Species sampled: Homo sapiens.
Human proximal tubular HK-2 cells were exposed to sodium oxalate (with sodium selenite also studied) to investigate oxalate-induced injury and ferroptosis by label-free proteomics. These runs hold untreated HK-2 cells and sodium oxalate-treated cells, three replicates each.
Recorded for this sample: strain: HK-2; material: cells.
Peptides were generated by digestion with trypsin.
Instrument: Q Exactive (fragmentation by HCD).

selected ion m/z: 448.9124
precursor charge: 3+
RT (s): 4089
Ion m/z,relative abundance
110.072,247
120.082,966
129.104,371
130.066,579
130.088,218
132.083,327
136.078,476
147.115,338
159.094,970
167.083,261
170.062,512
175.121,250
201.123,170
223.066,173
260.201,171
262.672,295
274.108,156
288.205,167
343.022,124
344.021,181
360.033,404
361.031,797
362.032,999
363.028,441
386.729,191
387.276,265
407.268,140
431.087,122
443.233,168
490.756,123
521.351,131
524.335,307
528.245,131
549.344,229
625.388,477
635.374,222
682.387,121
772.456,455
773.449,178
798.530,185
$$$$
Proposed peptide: WTDGLFTHVLR 0.99
Chemical formula: C63H93N17O16; Precursor error: +12.4 ppm; Share of listed intensity explained: 38%; Bond coverage: 6 of 10; Protein: Cytoplasmic dynein 1 heavy chain 1 (DYNC1H1, Q14204); Organism: Homo sapiens; Neutral mass: 1343.715 Da
Labelled peaks: immonium W = 159.09, immonium F = 120.08, y5 = 625.39, y6 = 772.46, y4 = 524.34, y4 2+ = 262.67, y3 = 387.28, y1 = 175.12, immonium H = 110.07, y6 2+ = 386.73, p-NH3 3+ = 443.23, y2 = 288.21, internal-TDG = 274.11